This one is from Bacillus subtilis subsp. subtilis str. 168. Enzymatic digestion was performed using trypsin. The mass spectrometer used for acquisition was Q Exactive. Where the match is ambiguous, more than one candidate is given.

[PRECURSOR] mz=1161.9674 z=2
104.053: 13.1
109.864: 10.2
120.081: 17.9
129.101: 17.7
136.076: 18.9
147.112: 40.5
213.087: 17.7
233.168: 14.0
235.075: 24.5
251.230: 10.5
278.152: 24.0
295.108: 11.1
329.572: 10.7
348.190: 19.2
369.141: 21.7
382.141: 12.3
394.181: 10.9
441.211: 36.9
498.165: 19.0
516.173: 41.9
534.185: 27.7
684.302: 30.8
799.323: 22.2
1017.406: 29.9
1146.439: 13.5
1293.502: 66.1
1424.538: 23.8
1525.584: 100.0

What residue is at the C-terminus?
K (lysine).

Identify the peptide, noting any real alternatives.
ETSSM(ox)FVTMFESMDNEYMK (prob. 0.99)

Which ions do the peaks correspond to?
- y1, 147.11
- y2, 278.15
- y3, 441.21
- y5, 684.30
- y6, 799.32
- y8, 1017.41
- y9, 1146.44
- y10, 1293.50
- y11, 1424.54
- y12, 1525.58
- y1-H2O, 129.10
- b2-H2O, 213.09
- b5-H2O, 534.19
- int. SM(ox), 235.08
- int. M(ox)F, 295.11
- int. FVT, 348.19
- int. SM(ox)F, 382.14
- immonium M, 104.05
- immonium F, 120.08
- immonium Y, 136.08

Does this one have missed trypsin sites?
No.

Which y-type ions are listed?
y1, y2, y3, y5, y6, y8, y9, y10, y11 and y12.

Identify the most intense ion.
The peak at m/z 1525.584 belongs to y12, i.e. the last 12 residues (TMFESMDNEYMK), charge 1+.

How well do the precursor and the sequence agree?
Theory gives m/z 1161.9673; the error is then +0.1 ppm.